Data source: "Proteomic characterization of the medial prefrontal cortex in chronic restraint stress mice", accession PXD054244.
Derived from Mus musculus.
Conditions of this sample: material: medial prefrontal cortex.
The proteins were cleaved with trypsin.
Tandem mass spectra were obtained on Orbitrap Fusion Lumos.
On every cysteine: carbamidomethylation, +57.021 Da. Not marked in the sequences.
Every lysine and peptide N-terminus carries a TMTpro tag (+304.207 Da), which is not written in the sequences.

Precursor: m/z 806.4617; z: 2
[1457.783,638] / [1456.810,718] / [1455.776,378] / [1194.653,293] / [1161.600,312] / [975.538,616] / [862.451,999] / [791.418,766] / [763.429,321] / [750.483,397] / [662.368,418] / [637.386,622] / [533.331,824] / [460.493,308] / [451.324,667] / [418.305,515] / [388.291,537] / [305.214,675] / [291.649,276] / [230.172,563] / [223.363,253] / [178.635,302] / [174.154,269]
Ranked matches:
#1 LDEEALGEK [confident, 99%]
PTMs: only the fixed ones
Formula: C58[13C]14H120N12[15N]4O24
Calculated mass: 1610.9012 Da
Matched intensity: 58%
Cleavages seen: 7 of 8
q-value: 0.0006
Protein: Cullin-9 (Cul9, Q80TT8)
Species: Mus musculus
Peak identities: 305.214 [tag ion], 418.305 [b1], 451.324 [y1], 533.331 [b2], 637.386 [y3], 662.368 [b3], 750.483 [y4], 791.418 [b4], 862.451 [b5], 975.538 [b6], 1161.600 [b8]